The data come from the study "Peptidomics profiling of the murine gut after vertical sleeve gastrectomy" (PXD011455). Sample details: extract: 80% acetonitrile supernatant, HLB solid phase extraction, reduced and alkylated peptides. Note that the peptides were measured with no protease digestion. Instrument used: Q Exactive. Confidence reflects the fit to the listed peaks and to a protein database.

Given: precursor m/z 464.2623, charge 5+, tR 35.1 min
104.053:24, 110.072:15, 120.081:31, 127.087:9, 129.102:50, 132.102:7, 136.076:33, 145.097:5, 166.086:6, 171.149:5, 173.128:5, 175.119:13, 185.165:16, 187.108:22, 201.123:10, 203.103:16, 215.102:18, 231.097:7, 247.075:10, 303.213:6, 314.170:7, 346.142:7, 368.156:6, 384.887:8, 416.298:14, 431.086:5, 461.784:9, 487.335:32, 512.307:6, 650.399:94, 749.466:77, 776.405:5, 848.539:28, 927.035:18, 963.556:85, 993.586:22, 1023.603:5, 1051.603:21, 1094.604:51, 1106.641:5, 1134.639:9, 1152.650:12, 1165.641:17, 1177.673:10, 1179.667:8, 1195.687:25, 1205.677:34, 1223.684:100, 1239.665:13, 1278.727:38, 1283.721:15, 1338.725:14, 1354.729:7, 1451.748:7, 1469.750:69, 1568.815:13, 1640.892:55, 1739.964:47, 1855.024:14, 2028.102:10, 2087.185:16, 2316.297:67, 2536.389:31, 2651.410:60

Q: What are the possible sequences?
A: TEHAKRKTVTAMDVVYALKR
Match confidence: almost certain, 99%

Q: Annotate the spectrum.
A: 175.119 [y1]; 303.213 [y2]; 416.298 [y3]; 487.335 [y4]; 650.399 [y5]; 749.466 [y6]; 848.539 [y7]; 963.556 [y8]; 1094.604 [y9]; 1165.641 [y10]; 2087.185 [y18]; 231.097 [b2]; 368.156 [b3]; 1051.603 [b9]; 1152.650 [b10]; 384.887 [b10^3]; 1223.684 [b11]; 1354.729 [b12]; 1469.750 [b13]; 1568.815 [b14]; 1134.639 [b10-H2O]; 1205.677 [b11-H2O]; 1451.748 [b13-H2O]; 776.405 [b14-NH3^2]; 203.103 [a2]; 1023.603 [a9]; 1195.687 [a11]; 173.128 [TV-CO internal]; 187.108 [DV-CO internal]; 201.123 [TV internal]; 215.102 [DV internal]; 247.075 [MD internal]; 314.170 [DVV internal]; 346.142 [MDV internal]; 104.053 [Imm-M]; 110.072 [Imm-H]; 136.076 [Imm-Y]